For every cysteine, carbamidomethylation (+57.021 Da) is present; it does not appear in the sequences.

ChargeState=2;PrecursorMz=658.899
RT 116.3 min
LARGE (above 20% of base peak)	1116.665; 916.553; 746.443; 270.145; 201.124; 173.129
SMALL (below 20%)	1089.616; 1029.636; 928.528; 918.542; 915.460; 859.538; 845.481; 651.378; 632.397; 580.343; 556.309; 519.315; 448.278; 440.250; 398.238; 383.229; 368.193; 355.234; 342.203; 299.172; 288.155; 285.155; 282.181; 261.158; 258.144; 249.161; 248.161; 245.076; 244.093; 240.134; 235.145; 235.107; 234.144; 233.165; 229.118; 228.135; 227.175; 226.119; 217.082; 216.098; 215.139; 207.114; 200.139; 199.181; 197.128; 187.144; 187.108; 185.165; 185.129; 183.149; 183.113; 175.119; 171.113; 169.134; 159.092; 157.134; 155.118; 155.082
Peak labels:
  157.134 int. LA-28
  171.113 int. LG
  173.129 a2
  183.113 b2-18
  185.129 int. LA
  187.144 int. IT-28
  197.128 int. IT-18
  200.139 int. LN-28
  201.124 b2
  215.139 int. IT
  228.135 int. LN
  240.134 int. SLG-18
  248.161 y2
  258.144 int. SLG
  270.145 b3-18
  285.155 int. GLN
  288.155 b3
  299.172 int. NLA
  383.229 b4-18
  398.238 int. LGLN
  440.250 b5-18
  448.278 y4
  519.315 y5
  632.397 y6
  746.443 y7
  859.538 y8
  916.553 y9
  1029.636 y10
  1116.665 y11
Call: SLSLGLNLASITK
ID confidence: 99%
Modifications: none | Molecular formula: C58H105N15O19 | Monoisotopic mass: 1315.7711 Da | Cleavages seen: 9 of 12 | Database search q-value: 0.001

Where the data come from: Proteolysis was carried out with trypsin. MS/MS acquired on Q Exactive.